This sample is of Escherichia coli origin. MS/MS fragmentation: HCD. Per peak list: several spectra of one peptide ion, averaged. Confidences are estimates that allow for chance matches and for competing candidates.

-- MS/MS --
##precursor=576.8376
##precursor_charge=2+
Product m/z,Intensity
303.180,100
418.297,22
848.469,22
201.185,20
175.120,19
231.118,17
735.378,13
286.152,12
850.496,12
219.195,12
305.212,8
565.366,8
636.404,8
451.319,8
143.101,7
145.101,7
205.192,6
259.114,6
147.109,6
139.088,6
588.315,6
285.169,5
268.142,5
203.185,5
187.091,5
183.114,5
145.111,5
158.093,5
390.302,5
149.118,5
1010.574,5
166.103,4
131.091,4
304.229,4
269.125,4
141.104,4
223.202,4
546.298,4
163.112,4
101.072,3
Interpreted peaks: 175.120 -> y1 +R | 303.180 -> y2 +Q | 588.315 -> y5 +AVD | 735.378 -> y6 +F | 418.297 -> b1 +[+304.2054]-L | 565.366 -> b2 +F | 636.404 -> b3 +A | 850.496 -> b5 +VD | 158.093 -> y1-NH3 | 285.169 -> y2-H2O | 286.152 -> y2-NH3 | 390.302 -> a1 | 101.072 -> immonium Q | 305.212 -> tag ion
ID: [+304.2054]-LFAVDQR
Confidence: very strong, 99%
Other contenders: nothing close
PTMs: an iTRAQ 8-plex tag on the N-terminus
Explained intensity: 56%
Backbone bonds with an ion: 5 of 6
From protein: Transaldolase A (talA, P0A867)
Organism: Escherichia coli
Order not shown by the fragments: V4-D5